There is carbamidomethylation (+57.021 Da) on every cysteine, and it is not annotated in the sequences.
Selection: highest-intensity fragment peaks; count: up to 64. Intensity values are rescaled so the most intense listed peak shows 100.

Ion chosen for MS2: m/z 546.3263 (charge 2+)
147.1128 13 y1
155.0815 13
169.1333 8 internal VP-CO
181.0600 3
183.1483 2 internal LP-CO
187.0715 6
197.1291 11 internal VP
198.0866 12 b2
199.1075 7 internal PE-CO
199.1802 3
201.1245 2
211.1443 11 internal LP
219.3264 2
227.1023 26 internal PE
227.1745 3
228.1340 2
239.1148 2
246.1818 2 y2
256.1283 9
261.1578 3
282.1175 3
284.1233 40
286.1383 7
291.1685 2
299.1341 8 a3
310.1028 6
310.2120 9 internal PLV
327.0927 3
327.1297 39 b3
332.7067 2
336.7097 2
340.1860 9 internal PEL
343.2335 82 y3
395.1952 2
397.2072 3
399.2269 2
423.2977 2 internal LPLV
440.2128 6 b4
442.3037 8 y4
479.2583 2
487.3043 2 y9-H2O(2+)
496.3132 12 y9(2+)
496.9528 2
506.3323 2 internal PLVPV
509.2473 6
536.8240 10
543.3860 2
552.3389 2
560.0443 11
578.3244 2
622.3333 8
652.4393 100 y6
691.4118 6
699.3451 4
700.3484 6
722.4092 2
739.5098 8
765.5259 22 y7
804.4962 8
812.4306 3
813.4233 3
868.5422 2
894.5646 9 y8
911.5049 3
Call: (carb)-GPELPLVPVK (confident, 99%)
PTMs: carbamylation on the N-terminus; Precursor mass error: -0.5 ppm; Share of listed intensity explained: 66%; Protein match: U5 small nuclear ribonucleoprotein 40 kDa protein (SNRNP40, Q96DI7); Taxon: Homo sapiens; Neutral mass: 1090.638 Da

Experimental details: Sample origin: Homo sapiens. The sample: strain: NB4; material: cells; medium: RPMI-1640; method: label-free nanoLC-MS/MS, Q Exactive, Top10 HCD. The proteins had been digested by trypsin. The method of fragmentation was HCD.